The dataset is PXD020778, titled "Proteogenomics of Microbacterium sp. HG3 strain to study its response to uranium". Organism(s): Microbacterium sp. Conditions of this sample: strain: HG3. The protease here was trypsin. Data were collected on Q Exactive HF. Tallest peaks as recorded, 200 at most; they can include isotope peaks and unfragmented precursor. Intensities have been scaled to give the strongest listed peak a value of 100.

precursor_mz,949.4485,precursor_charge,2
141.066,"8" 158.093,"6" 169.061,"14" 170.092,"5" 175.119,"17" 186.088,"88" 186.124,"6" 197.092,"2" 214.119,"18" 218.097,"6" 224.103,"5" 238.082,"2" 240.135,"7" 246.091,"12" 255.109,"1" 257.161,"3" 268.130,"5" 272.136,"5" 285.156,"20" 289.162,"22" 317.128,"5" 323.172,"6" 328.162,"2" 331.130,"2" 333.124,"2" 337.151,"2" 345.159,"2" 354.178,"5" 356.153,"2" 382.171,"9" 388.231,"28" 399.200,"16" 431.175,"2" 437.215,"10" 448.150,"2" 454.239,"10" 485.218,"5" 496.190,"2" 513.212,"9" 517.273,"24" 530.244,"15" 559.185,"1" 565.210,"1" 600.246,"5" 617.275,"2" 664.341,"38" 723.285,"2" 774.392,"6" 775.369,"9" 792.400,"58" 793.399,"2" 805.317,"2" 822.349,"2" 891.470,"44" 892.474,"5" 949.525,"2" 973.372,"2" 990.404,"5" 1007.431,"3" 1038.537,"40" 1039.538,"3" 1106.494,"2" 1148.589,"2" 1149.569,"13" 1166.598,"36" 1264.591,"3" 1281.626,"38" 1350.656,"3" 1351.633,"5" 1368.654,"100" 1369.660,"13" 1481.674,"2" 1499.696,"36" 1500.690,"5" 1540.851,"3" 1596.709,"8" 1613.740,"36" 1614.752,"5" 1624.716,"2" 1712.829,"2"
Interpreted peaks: y1 +R (175.12), y2 +N (289.16), y3 +V (388.23), y4 +E (517.27), y5 +F (664.34), y6 +Q (792.40), y7 +V (891.47), y8 +F (1038.54), y9 +Q (1166.60), y10 +D (1281.63), y11 +S (1368.65), y12 +M (1499.70), y13 +N (1613.74), b2 +AN (186.09), b3 +V (285.16), b4 +N (399.20), b5 +M (530.24), b6 +S (617.28), b9 +DQF (1007.43), b10 +V (1106.49), y2-NH3 (272.14), y6-H2O (774.39), y6-NH3 (775.37), y9-H2O (1148.59), y9-NH3 (1149.57), y10-NH3 (1264.59), y11-H2O (1350.66), y11-NH3 (1351.63), y12-H2O (1481.67), y13-NH3 (1596.71), b2-NH3 (169.06), b3-NH3 (268.13), b4-NH3 (382.17), b5-NH3 (513.21), b6-NH3 (600.25), b9-NH3 (990.40), a2 (158.09), a3 (257.16), int(NV-CO) (186.12), int(NV) (214.12), int(NM-CO) (218.10), int(NM) (246.09), int(NVN) (328.16), int(NMS) (333.12), int(VNM) (345.16), int(NMSD) (448.15), y6 isotope (793.40), y7 isotope (892.47), y8 isotope (1039.54), y11 isotope (1369.66), y12 isotope (1500.69), y13 isotope (1614.75)
Proposed sequence: ANVNMSDQFVQFEVNR
Reliability: high
Not ruled out: nothing close
Calculated monoisotopic mass: 1896.8788 Da
Bonds covered: 14 of 15
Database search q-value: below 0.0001
Observed mass: 1896.882 Da
Order not fixed by the main ion series: A1-N2